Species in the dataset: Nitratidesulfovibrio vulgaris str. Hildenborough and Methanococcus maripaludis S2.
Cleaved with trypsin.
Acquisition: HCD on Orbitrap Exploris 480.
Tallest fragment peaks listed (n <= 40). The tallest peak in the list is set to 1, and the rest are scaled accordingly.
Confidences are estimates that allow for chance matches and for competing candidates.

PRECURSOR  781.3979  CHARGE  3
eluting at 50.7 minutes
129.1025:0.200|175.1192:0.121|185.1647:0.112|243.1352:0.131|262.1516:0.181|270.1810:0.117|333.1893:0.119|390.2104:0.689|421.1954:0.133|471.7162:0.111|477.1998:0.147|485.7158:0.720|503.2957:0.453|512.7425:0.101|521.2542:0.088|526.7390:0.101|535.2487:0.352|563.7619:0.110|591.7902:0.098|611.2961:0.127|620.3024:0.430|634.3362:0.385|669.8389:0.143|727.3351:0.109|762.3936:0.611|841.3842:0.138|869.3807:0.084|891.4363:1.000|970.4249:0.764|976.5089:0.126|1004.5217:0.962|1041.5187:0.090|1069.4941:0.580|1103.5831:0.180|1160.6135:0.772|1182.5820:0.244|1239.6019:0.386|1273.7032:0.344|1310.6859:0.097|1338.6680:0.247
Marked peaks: 175.1192 is y1, 262.1516 is y2, 333.1893 is y3, 390.2104 is y4, 503.2957 is y5, 634.3362 is y6, 762.3936 is y7, 891.4363 is y8, 1004.5217 is y9, 1103.5831 is y10, 1160.6135 is y11, 1273.7032 is y12, 727.3351 is b6, 841.3842 is b7, 421.1954 is b7++, 970.4249 is b8, 485.7158 is b8++, 1069.4941 is b9, 535.2487 is b9++, 1182.5820 is b10, 591.7902 is b10++, 1239.6019 is b11, 620.3024 is b11++, 1338.6680 is b12, 669.8389 is b12++, 477.1998 is b8-NH3++, 526.7390 is b9-NH3++, 611.2961 is b11-H2O++, 243.1352 is IE internal, 270.1810 is VLG internal
Top candidate: TPRENENEVLGVIEQMLGASR
Confidence in the match: 99%
Alternatives: none found
Molecular formula: C97H164N30O35S
Precursor mass error: +1.0 ppm
Share of listed intensity explained: 91%
Protein: Translation initiation factor 1A (eif1a, Q6LZM1)
Taxon: Methanococcus maripaludis
Neutral mass: 2341.172 Da